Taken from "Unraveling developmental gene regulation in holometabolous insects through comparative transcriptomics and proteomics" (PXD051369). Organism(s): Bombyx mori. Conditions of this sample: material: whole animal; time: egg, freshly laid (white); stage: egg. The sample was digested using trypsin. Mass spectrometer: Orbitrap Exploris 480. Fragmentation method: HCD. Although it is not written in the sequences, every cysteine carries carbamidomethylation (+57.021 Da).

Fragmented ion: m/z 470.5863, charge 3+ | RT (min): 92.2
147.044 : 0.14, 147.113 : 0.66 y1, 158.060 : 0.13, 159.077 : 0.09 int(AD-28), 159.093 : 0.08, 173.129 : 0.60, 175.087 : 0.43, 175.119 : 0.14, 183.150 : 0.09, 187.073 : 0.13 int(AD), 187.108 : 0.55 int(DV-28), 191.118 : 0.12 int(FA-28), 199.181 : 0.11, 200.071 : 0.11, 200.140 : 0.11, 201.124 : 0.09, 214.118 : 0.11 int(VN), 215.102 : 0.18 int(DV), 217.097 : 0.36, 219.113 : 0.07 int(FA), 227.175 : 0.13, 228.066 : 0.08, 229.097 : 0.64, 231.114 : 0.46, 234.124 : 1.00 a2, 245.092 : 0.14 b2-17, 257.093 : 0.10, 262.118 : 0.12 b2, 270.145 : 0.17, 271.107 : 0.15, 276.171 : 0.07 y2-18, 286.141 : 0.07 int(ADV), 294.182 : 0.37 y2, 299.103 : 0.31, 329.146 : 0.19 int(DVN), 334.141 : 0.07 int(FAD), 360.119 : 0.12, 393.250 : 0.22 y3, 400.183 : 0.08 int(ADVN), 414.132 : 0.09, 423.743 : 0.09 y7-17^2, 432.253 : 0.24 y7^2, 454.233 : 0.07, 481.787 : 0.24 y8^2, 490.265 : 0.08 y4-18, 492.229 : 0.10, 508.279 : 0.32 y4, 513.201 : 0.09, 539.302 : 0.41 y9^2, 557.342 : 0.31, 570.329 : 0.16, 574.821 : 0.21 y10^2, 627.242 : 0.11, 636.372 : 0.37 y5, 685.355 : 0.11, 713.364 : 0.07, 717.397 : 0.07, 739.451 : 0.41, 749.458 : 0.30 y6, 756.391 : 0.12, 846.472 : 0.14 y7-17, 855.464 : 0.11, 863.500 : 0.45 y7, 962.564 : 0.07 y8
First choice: NFADVNLKDVFK (0.99)
Elemental formula: C65H100N16O19; Intensity explained: 53%; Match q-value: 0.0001; Protein match: Serpin-5 (692688, Q6Q2D5); Protein's organism: Bombyx mori; Measured neutral mass: 1408.737 Da